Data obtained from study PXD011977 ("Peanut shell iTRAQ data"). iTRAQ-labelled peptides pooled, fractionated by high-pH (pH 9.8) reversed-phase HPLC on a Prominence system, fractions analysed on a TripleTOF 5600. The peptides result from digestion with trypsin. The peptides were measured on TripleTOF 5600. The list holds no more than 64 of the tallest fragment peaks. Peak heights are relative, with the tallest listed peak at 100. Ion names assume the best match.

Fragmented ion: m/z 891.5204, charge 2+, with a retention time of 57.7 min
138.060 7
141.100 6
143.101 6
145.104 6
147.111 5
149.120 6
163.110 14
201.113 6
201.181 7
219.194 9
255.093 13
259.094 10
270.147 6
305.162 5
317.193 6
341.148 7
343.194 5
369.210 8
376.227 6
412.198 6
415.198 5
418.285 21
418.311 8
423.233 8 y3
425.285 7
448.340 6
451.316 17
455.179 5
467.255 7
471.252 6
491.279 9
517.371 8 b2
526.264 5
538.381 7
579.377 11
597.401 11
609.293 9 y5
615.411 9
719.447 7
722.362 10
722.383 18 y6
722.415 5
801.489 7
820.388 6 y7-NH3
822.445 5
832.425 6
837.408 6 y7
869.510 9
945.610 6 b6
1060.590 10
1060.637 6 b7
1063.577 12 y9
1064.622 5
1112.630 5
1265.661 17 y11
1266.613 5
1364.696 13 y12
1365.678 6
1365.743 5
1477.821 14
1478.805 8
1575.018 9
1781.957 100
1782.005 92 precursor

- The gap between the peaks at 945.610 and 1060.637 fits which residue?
  The distance between the peaks is 115.027, which fits the residue mass of aspartate (D), 115.027.

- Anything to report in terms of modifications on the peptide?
  Yes, as follows: an iTRAQ 8-plex tag on the N-terminus.

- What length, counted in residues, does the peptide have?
  The peptide is 13 residues long.

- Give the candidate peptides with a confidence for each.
  [iTRAQ8plex]-LVSDLLDIGEFTR [firm, 99%]

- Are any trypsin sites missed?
  It has none.

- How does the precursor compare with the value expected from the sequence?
  Taking 891.5012 as the calculated m/z, the error equals +21.6 ppm.

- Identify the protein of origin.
  Methyltransferase (Ahy_A07g036406, A0A445CG24), residues 133 to 145 (not unique: other genes encoding it, 1).